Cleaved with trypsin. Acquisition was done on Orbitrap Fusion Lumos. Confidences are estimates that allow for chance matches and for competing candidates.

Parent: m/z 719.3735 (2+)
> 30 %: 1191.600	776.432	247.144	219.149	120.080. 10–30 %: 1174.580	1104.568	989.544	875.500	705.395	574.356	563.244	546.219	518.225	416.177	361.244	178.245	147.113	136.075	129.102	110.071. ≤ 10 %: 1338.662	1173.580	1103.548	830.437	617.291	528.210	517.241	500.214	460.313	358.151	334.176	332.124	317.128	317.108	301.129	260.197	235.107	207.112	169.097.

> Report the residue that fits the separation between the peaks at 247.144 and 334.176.
Peak-to-peak difference 87.032; matches serine (S), residue mass 87.032.

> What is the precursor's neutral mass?
Mass (neutral) 1436.732 Da, computed as (m/z − 1.00728) × 2.

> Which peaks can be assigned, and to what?
mz,ion
147.11,y1 +K
260.20,y2 +L
361.24,y3 +T
460.31,y4 +V
574.36,y5 +N
705.40,y6 +M
776.43,y7 +A
875.50,y8 +V
989.54,y9 +N
1104.57,y10 +D
1191.60,y11 +S
1338.66,y12 +F
247.14,b2 +VF
334.18,b3 +S
563.24,b5 +DN
129.10,y1-H2O
1174.58,y11-NH3
546.22,b5-NH3
219.15,a2
207.11,int(FS-CO)
235.11,int(FS)
317.11,int(SDN)
317.13,int(AMN)
416.18,int(SDNV)
120.08,F immonium

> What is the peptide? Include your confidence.
VFSDNVAMNVTLK, probability 0.99

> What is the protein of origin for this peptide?
Collagen-binding protein (CTM59_07525, A0A2M8TJ92), residues 229 to 241; the same sequence is also encoded elsewhere (other genes: 13).

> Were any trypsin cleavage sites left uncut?
No site was missed.

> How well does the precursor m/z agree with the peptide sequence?
m/z calculated: 719.3740. Resulting error: -0.6 ppm.